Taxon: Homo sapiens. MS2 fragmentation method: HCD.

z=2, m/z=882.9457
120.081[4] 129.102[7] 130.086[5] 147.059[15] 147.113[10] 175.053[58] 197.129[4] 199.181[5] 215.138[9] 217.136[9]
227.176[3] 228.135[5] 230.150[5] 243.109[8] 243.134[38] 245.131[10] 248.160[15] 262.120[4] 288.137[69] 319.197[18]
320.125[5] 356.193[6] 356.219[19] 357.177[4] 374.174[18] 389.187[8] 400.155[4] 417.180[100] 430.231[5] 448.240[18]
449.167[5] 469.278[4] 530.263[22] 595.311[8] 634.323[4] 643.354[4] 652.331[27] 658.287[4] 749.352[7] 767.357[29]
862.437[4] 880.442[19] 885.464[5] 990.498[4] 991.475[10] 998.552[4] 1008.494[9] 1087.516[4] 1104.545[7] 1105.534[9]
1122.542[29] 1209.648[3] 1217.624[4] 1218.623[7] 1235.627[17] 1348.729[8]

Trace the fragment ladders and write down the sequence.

Charge 2+ and m/z 882.9457 put the neutral mass of the precursor at 1763.877 Da.

Beginning at water plus a proton (19.018), read the y ions from the C-terminus:
y1 147.113: +128.095 = K
y2 248.160: +101.047 = T
y3 319.197: +71.037 = A
y4 448.240: +129.043 = E
y5 595.311: +147.071 = F
y6 652.331: +57.020 = G
y7 767.357: +115.026 = D
y8 880.442: +113.085 = L/I
y9 1008.494: +128.052 = Q
y10 1122.542: +114.048 = N
y11 1235.627: +113.085 = L/I
MH+ exceeds the last y ion by 529.26, corresponding to an unread stretch

The b ions, taken from the N-terminus, build up from a proton (1.007):
b(n) 175.053: +174.046 = a gap consistent with S + S
b(n) 288.137: +113.084 = L/I
b(n) 417.180: +129.043 = E
b(n) 530.263: +113.083 = L/I
b(n) 643.354: +113.091 = L/I

What the steps support is (174.046 Da)LELLNQLDGFEATK; they leave the rest open. I and L are not distinguished.

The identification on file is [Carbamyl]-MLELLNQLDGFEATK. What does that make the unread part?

- [Carbamyl]-M: calculated 174.046, observed 174.046
Peptide mass: 1763.876 Da (calculated).

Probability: 0.99
Peak identities:
m/z 417.180: b3
m/z 288.137: b2
m/z 175.053: b1
m/z 243.134: int. LE
m/z 767.357: y7
m/z 1122.542: y10
m/z 652.331: y6
m/z 530.263: b4
m/z 880.442: y8
m/z 356.219: int. LEL
m/z 448.240: y4
m/z 319.197: y3
m/z 1235.627: y11
m/z 248.160: y2
m/z 147.059: a1
m/z 991.475: y9-NH3
m/z 147.113: y1
m/z 215.138: int. LE-CO
m/z 1008.494: y9
m/z 389.187: a3
m/z 243.109: int. NQ
m/z 595.311: y5
m/z 749.352: y7-H2O
m/z 129.102: y1-H2O
m/z 356.193: int. LNQ
m/z 130.086: y1-NH3
m/z 228.135: int. LN
m/z 199.181: int. LL-CO
m/z 230.150: y2-H2O
m/z 449.167: int. DGFE
m/z 320.125: int. DGF
m/z 430.231: y4-H2O
m/z 357.177: int. QLD
m/z 643.354: b5
m/z 990.498: y9-H2O
m/z 120.081: imm(F)
m/z 634.323: y6-H2O
m/z 862.437: y8-H2O
m/z 469.278: int. LLNQ
m/z 1217.624: y11-H2O
m/z 227.176: int. LL